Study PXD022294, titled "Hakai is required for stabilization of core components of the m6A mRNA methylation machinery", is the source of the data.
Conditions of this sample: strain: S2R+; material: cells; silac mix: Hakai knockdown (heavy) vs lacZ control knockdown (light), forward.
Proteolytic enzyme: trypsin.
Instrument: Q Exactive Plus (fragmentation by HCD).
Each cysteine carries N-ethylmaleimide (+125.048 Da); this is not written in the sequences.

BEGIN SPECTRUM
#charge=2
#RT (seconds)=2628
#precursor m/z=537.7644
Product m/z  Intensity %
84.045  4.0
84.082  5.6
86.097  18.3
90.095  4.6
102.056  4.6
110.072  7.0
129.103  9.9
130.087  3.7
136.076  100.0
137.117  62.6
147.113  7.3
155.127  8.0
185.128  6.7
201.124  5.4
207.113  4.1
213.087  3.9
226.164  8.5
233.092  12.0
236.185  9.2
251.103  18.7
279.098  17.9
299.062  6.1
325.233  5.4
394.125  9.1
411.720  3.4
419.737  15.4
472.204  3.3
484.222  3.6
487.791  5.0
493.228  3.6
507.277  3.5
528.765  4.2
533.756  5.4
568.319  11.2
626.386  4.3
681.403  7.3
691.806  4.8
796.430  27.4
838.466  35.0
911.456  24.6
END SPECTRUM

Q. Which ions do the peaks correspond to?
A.
mz,ion
136.076,imm(Y)
137.117,y1-18
796.430,y7
911.456,y8
251.103,a2
86.097,imm(L/I)
279.098,b2
568.319,y5
394.125,b3
226.164,y2
155.127,y1
681.403,y6
325.233,y3
102.056,imm(E)
84.045,imm(E-18)
472.204,int. DLNE

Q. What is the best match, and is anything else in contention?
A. YDDLNEVAK(+8.01) (high)

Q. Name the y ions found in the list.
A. y1, y2, y3, y5, y6, y7 and y8.

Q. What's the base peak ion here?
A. The peak at m/z 136.076 comes from imm(Y), that is, the immonium ion of tyrosine.

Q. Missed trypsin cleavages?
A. No missed sites.

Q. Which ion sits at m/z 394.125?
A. Ion: b3. m/z: 394.125. Corresponds to the first 3 residues (YDD), charge 1+.